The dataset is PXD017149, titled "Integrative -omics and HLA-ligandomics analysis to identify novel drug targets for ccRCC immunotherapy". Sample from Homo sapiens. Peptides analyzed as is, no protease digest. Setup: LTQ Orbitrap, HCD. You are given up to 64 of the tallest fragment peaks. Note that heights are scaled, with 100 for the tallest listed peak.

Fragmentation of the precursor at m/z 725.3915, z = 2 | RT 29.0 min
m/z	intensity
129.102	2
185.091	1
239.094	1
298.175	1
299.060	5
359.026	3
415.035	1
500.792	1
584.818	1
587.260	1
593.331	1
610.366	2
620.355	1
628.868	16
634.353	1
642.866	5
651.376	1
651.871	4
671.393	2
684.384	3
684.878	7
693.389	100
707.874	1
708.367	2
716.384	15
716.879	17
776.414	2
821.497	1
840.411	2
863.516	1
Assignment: PSIVGRPRHQGVM(+15.99) (prob. 99%)
Modifications: oxidation on M13; Mass error: +1.0 ppm; Bonds covered: 7 of 12; Order not fixed by the main ion series: P1-S2, V4-R6, P7-R8, Q10-G11
Identified fragments: {"587.260": "y5", "840.411": "y7", "185.091": "b2", "298.175": "b3", "610.366": "b6", "863.516": "b8", "500.792": "b9^2", "593.331": "b11^2", "642.866": "b12^2", "776.414": "y7-CH4SO", "584.818": "b11-NH3^2", "634.353": "b12-NH3^2", "693.389": "precursor-CH4SO^2", "716.384": "precursor-H2O^2", "716.879": "precursor-NH3^2"}